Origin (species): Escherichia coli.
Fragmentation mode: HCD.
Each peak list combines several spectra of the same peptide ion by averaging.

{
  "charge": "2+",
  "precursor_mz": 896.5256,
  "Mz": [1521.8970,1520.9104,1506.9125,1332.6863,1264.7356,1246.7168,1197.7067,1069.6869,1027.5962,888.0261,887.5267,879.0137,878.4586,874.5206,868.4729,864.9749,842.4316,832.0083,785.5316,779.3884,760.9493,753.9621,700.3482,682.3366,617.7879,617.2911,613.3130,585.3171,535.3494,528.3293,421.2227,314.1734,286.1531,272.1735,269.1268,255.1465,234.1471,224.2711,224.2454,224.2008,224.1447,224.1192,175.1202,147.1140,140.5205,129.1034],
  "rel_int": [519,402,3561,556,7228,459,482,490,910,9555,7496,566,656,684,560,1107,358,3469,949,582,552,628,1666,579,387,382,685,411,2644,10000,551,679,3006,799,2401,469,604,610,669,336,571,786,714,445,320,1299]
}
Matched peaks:
175.1202: y1
255.1465: y2-NH3
269.1268: b2-NH3
272.1735: y2
286.1531: b2
528.3293: y4
753.9621: y13^2
760.9493: b13^2
832.0083: y14^2
887.5267: parent-H2O^2
888.0261: parent-NH3^2
1197.7067: y10
1246.7168: b11-H2O
1264.7356: b11
1506.9125: y13
Likeliest peptide: ERPVLTVQLLDKQPR
Probability: 90%
Matched intensity: 70%
Cleavages seen: 6 of 14
Protein: Probable HTH-type transcriptional regulator YhaJ (yhaJ, P67660)
Location: 208-222
Protein's organism: Escherichia coli
Stretches of unproven order: P3-L5, T6-D11, K12-Q13